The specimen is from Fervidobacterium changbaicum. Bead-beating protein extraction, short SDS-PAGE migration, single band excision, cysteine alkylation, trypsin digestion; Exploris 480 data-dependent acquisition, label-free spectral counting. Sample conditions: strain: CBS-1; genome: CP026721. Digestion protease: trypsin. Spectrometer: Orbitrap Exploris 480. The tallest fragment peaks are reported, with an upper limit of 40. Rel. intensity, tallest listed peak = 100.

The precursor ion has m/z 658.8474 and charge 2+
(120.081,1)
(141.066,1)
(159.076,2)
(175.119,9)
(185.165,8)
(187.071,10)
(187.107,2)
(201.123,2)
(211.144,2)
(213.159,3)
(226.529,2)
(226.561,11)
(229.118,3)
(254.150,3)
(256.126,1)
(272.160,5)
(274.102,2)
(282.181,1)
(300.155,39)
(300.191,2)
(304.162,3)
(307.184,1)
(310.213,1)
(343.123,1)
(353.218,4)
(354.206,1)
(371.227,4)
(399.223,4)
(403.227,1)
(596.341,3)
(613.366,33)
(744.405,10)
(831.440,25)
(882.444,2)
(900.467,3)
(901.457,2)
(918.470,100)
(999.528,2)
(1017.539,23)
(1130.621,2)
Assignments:
175.119,y(1) +R
304.162,y(2) +E
403.227,y(3) +V
613.366,y(5) +PL
744.405,y(6) +M
831.440,y(7) +S
918.470,y(8) +S
1017.539,y(9) +V
1130.621,y(10) +L
187.071,b(2) +AD
300.155,b(3) +L
399.223,b(4) +V
596.341,y(5)-NH3
900.467,y(8)-H2O
999.528,y(9)-H2O
159.076,a(2)
272.160,a(3)
371.227,a(4)
185.165,int(LV-CO)
187.107,int(VS)
201.123,int(DL-CO)
211.144,int(PL)
213.159,int(LV)
229.118,int(DL)
282.181,int(LVS-H2O)
300.191,int(LVS)
310.213,int(PLV)
Possible identities:
1) ADLVSSMPLVER - secure, 99%
Modifications: none
Monoisotopic mass: 1315.6806 Da
Share of listed intensity explained: 90%
Bond coverage: 9 of 11
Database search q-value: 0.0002
Source protein: Peptidase M55 (CBS1_07985, A0ABX5QTF9)
Location: 234-245
Protein's organism: Fervidobacterium changbaicum
Residues the ladder does not order: A1-D2, P8-L9